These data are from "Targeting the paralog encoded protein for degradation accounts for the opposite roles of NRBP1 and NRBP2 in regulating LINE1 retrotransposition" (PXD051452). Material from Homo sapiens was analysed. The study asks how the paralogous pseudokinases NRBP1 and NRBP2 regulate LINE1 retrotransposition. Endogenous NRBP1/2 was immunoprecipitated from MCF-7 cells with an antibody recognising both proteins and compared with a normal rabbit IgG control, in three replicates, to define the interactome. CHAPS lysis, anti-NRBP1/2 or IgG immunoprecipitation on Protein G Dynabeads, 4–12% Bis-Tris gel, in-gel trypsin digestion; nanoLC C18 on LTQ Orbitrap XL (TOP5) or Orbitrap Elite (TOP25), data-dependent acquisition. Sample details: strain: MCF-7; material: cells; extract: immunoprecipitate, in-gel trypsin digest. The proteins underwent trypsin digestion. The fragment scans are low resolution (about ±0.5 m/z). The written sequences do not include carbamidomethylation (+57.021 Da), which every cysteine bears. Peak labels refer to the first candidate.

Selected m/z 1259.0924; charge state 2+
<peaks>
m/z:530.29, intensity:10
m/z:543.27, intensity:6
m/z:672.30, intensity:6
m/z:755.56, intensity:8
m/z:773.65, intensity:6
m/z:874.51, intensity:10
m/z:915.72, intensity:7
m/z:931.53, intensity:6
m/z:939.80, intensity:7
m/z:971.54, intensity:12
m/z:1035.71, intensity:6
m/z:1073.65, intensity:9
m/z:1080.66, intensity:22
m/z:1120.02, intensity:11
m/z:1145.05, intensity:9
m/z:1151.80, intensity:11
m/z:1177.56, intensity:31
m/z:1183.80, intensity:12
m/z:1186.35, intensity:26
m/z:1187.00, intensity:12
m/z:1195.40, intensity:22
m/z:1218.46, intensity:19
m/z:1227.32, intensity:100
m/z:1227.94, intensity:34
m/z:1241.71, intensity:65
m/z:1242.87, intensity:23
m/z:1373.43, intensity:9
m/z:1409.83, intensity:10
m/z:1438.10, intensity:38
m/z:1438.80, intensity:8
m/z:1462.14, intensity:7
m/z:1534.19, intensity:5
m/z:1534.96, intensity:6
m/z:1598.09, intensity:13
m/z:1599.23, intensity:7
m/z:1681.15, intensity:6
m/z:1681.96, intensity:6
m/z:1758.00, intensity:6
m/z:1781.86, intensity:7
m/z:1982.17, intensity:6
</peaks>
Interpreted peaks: y4 (530.29) | b5 (543.27) | b6 (672.30) | b7-H2O (755.56) | b7 (773.65) | y8 (931.53) | y10 (1073.65) | b9 (1080.66) | y21(2+) (1151.80) | b10 (1177.56) | b22(2+) (1186.35) | y12 (1241.71) | y12 iso1 (1242.87) | b12 (1373.43) | y14 (1438.10) | y15 (1598.09) | y15 iso1 (1599.23) | b17-NH3 (1758.00)
Call: SQEVVETM[+15.9949]CPVPAAATSNVHM[+15.9949]VK, very high, 99%
Mods: oxidation on M8 and oxidation on M21 | Molecular formula: C104H173N29O37S3 | Monoisotopic mass: 2516.1709 Da | Precursor mass error: -0.3 ppm | Bond coverage: 13 of 22 | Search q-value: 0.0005 | Protein match: KN motif and ankyrin repeat domain-containing protein 2 (KANK2, Q63ZY3) | Species: Homo sapiens